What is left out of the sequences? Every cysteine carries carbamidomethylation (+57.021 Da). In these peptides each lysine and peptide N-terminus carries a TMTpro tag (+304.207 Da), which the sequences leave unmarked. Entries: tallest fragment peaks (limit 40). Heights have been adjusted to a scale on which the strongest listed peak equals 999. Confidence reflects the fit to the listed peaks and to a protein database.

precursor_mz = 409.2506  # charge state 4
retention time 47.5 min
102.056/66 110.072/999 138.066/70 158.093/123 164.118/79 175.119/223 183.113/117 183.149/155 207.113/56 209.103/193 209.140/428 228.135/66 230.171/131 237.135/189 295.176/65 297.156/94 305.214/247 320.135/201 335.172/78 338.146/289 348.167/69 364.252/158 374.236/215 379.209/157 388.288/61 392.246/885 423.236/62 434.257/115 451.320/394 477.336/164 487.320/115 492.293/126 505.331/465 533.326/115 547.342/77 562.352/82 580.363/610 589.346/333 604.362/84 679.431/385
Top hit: SLIEAHVEK [99%]
Backbone bonds with an ion: 5 of 8
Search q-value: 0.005
Labelled peaks: [(102.056, "immonium E"), (110.072, "immonium H"), (209.103, "internal AH"), (209.140, "internal HV-CO"), (237.135, "internal HV"), (305.214, "cleaved tag"), (320.135, "internal EAH-H2O"), (338.146, "internal EAH"), (364.252, "a1"), (392.246, "b1"), (451.320, "y1"), (477.336, "a2"), (487.320, "b2-H2O"), (505.331, "b2"), (562.352, "y2-H2O"), (580.363, "y2"), (679.431, "y3")]

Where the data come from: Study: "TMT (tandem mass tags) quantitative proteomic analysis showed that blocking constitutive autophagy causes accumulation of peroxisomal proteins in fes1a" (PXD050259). Material from Arabidopsis thaliana was analysed. Conditions of this sample: material: seedlings; medium: MS solid medium. Cleaved with trypsin. The fragmentation method was HCD, and the measurements were made on Q Exactive HF.